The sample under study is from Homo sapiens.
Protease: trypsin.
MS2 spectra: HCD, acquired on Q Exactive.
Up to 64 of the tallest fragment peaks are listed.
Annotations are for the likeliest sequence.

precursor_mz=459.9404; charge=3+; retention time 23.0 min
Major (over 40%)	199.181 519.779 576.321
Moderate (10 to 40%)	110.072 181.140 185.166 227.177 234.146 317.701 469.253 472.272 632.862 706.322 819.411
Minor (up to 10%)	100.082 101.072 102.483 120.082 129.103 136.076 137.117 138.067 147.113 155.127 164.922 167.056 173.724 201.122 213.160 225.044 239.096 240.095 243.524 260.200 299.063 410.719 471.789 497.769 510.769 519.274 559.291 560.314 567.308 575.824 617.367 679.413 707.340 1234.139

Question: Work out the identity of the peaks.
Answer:
| m/z | ion |
|---|---|
| 181.140 | y1 +R(+6) |
| 472.272 | y4 +PHG |
| 317.701 | y5^2+ +R(+6) |
| 469.253 | y8^2+ +TSD |
| 519.779 | y9^2+ +T |
| 576.321 | y10^2+ +I |
| 632.862 | y11^2+ +L |
| 227.177 | b2 +IL |
| 617.367 | y5-NH3 |
| 510.769 | y9-H2O^2+ |
| 567.308 | y10-H2O^2+ |
| 199.181 | a2 |
| 110.072 | Imm-H |

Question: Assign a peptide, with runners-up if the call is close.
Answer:
1. ILITTSDR(+6)PHGR(+6) (prob. 99%)

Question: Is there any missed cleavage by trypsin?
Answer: No missed sites.

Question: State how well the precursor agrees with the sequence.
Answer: The theoretical value, m/z 459.9382, yields a relative error of +4.8 ppm.

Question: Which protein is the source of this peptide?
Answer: Ribosome production factor 1 (RPF1, Q9H9Y2), residues 144 to 155.